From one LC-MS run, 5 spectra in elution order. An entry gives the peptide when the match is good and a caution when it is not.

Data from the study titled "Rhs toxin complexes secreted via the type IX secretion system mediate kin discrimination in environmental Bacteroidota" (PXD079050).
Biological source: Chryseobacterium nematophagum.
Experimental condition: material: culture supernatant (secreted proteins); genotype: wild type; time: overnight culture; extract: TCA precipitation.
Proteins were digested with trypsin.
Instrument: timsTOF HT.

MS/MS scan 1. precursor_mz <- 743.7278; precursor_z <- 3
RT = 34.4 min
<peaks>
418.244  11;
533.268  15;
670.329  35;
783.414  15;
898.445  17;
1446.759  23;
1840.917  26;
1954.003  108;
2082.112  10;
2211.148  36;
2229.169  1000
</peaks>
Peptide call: FKLGNNLKSESIDIHDVSGR
Conf.: high
Other candidates: none close
Calculated monoisotopic mass: 2228.1549 Da; Precursor error: +3.0 ppm; Residues the ladder does not order: G4-I12, V17-R20
Matched peaks:
mz,ion
418.24,y4
533.27,y5
670.33,y6
783.41,y7
898.45,y8
1840.92,y17
1954.00,y18
2082.11,y19
1446.76,b13
2229.17,prec

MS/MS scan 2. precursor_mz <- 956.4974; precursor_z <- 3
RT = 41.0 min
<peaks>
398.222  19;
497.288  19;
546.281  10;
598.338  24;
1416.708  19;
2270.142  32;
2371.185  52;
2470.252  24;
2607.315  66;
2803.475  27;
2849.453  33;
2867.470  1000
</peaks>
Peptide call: FIHVTPVNLSTNQPTM[+15.9949]QGNIIHAYR
Conf.: high
Other candidates: none close
Calculated monoisotopic mass: 2866.4548 Da; Precursor error: +5.4 ppm; Residues the ladder does not order: F1-I2, P6-Q13, P14-I21, H22-R25
Matched peaks:
mz,ion
546.28,y4
1416.71,y12
2270.14,y20
2371.19,y21
2470.25,y22
2607.32,y23
398.22,b3
497.29,b4
598.34,b5
2867.47,prec

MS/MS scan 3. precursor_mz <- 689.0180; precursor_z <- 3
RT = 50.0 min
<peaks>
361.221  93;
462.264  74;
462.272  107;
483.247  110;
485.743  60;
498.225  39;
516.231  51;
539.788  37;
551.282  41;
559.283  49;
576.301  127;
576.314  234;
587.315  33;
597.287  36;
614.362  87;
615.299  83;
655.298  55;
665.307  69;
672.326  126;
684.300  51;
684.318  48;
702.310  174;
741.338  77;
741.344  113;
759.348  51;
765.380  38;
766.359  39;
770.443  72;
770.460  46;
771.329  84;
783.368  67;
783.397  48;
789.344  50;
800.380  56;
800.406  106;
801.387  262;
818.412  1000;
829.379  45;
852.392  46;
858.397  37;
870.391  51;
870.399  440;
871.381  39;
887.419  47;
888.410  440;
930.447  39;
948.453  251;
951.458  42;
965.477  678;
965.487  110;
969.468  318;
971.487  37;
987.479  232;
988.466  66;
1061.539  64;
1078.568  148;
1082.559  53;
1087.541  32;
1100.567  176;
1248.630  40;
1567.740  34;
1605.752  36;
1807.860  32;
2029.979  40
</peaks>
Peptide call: VPTSTEWSVLFQNNTVSR
Conf.: very high
Other candidates: none close
Calculated monoisotopic mass: 2064.0276 Da; Precursor error: +2.2 ppm; Residues the ladder does not order: V1-E6, Q12-N13, V16-R18
Matched peaks:
mz,ion
361.22,y3
462.26,y4
576.31,y5
818.41,y7
965.48,y8
483.25,y8^2+
1078.57,y9
539.79,y9^2+
615.30,b6
801.39,b7
888.41,b8
987.48,b9
1100.57,b10
559.28,y5-NH3
800.41,y7-H2O
948.45,y8-NH3
1061.54,y9-NH3
597.29,b6-H2O
783.37,b7-H2O
870.40,b8-H2O
969.47,b9-H2O
1082.56,b10-H2O
516.23,int PTSTE
702.31,int PTSTEW

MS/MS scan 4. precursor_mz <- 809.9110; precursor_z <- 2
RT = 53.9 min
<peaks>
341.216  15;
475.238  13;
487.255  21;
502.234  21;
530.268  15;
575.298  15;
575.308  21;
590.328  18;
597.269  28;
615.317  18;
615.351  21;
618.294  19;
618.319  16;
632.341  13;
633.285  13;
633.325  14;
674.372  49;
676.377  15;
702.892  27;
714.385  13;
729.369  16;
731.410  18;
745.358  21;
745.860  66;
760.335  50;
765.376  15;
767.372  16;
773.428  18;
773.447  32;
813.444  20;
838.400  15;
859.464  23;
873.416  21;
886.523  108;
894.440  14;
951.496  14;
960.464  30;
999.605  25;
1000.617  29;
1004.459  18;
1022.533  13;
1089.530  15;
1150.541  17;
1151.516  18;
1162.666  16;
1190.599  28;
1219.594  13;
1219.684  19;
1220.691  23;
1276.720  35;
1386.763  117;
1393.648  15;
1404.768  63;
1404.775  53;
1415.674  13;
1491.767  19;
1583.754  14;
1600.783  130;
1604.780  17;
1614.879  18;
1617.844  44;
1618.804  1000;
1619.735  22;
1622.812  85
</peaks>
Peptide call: KPIEFMIYFMDGK
Conf.: high
Other candidates: none close
Calculated monoisotopic mass: 1617.7935 Da; Precursor error: +8.6 ppm; Residues the ladder does not order: I3-E4, F9-D11, G12-K13
Matched peaks:
mz,ion
597.27,y5
760.34,y6
873.42,y7
1004.46,y8
1151.52,y9
1393.65,y11
745.86,y12^2+
615.35,b5
859.46,b7
1022.53,b8
1415.67,b11
729.37,b6-NH3
1618.80,prec
Another precursor seems to contribute: LVQGGYIIVVEEIGK [z=2] - b3 341.22, y5 575.30, b6 618.32, y6 674.37, b7 731.41, y8 886.52, y9 999.61, y10 1162.67, y11 1219.68, y12 1276.72, y13 1404.77

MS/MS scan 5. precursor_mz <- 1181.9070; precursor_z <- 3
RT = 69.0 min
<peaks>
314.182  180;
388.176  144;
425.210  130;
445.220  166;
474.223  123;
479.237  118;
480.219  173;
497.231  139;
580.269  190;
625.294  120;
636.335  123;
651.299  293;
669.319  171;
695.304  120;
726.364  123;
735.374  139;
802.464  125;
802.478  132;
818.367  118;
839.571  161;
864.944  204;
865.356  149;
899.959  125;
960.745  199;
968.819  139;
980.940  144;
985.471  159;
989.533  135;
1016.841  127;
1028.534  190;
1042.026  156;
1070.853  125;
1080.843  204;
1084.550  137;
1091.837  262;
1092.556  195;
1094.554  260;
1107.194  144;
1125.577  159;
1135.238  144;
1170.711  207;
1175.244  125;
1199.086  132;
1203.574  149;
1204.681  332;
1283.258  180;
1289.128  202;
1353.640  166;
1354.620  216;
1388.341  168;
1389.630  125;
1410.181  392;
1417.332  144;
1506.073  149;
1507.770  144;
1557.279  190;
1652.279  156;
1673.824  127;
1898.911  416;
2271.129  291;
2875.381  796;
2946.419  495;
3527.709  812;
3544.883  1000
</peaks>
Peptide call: [-17.0265]-QLGGSATAGLESSMSTLAGNFDSVRDFVVTGAEASK
Conf.: low
Other candidates: none close
Matched peaks:
mz,ion
1898.91,y18
1042.03,y20^2+
1092.56,y21^2+
2271.13,y22
2875.38,y28
2946.42,y29
1107.19,y34^3+
497.23,b6
669.32,b8
580.27,b7-H2O